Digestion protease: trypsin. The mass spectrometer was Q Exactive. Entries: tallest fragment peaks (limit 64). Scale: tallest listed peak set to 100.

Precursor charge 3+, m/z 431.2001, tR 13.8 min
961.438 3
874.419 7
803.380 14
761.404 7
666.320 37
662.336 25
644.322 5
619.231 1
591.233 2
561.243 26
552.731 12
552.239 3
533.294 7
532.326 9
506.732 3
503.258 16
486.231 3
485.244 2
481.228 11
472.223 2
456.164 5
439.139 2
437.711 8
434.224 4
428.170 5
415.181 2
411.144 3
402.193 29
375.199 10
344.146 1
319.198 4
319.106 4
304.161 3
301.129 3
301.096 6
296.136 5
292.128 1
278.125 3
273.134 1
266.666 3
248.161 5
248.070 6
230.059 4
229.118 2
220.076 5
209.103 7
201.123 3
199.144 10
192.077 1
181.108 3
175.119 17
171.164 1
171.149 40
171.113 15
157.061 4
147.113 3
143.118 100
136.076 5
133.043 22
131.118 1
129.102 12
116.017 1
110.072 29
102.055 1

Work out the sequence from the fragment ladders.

The precursor ion at m/z 431.2001 carries charge 3+, so its neutral mass is 1290.578 Da.

y ions, from the C-terminus, starting at water plus a proton (19.018):
y1 175.119: +156.101 = R
y2 304.161: +129.042 = E
y3 375.199: +71.038 = A
y4 503.258: +128.059 = Q
y5 666.320: +163.062 = Y
y6 803.380: +137.060 = H
y7 874.419: +71.039 = A
From the last y ion to the intact peptide (MH+): 417.17 = a gap, left open

That gives <417.17>AHYQAER; these steps do not settle the rest.

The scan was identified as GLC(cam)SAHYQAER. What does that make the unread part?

417.17: GLC(cam)S, 417.168 by calculation
Whole peptide: calculated 1290.578 Da, measured 1290.578.

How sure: 99%
Fragment ions:
- 143.12: a2
- 666.32: y5
- 402.19: y6^2+
- 110.07: H immonium
- 561.24: y9^2+
- 133.04: C(cam) immonium
- 175.12: y1
- 503.26: y4
- 171.11: b2
- 803.38: y6
- 552.73: y9-NH3^2+
- 481.23: y8^2+
- 375.20: y3
- 437.71: y7^2+
- 874.42: y7
- 209.10: int. AH
- 248.07: int. C(cam)S
- 301.10: int. C(cam)SA-H2O
- 456.16: int. C(cam)SAH
- 136.08: Y immonium
- 220.08: int. C(cam)S-CO
- 296.14: int. SAH
- 230.06: int. C(cam)S-H2O
- 319.11: int. C(cam)SA
- 301.13: int. HY
- 486.23: y4-NH3
- 304.16: y2
- 552.24: y9-H2O^2+
- 278.13: int. SAH-H2O
- 181.11: int. AH-CO
- 472.22: y8-H2O^2+
- 485.24: y4-H2O
- 273.13: int. HY-CO
- 292.13: int. YQ
- 102.06: E immonium